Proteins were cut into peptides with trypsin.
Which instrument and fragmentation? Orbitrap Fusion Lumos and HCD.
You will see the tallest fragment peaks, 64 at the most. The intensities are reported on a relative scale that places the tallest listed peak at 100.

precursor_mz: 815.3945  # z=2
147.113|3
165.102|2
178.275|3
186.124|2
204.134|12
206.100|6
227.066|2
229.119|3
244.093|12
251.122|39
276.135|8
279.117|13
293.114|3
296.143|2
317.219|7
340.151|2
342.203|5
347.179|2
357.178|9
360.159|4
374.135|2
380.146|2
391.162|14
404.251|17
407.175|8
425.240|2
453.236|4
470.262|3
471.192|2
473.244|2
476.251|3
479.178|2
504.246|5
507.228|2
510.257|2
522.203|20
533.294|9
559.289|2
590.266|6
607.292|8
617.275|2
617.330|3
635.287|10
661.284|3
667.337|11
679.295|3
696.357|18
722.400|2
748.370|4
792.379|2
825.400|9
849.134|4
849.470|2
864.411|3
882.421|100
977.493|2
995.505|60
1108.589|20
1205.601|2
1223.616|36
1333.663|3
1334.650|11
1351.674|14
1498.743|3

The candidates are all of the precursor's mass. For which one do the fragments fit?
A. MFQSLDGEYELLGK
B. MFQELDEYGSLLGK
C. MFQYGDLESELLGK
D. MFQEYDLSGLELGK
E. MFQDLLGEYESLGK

Answer: E

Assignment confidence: confident
Fragment ions: y1 at 147.113, y2-H2O at 186.124, y2 at 204.134, internal DL at 229.119, internal QD at 244.093, a2 at 251.122, internal FQ at 276.135, b2 at 279.117, internal EY at 293.114, y3 at 317.219, internal DLL at 342.203, internal QDL at 357.178, internal YES at 380.146, internal FQD at 391.162, y4 at 404.251, b3 at 407.175, internal QDLL at 470.262, internal GEYE at 479.178, internal FQDL at 504.246, b4 at 522.203, y5 at 533.294, a5 at 607.292, b5-H2O at 617.275, b5 at 635.287, y12-H2O(2+) at 667.337, y6 at 696.357, b6 at 748.370, y7 at 825.400, y8-H2O at 864.411, y8 at 882.421, y9-H2O at 977.493, y9 at 995.505, y10 at 1108.589, y11-H2O at 1205.601, y11 at 1223.616, y12-H2O at 1333.663, y12-NH3 at 1334.650, y12 at 1351.674, y13 at 1498.743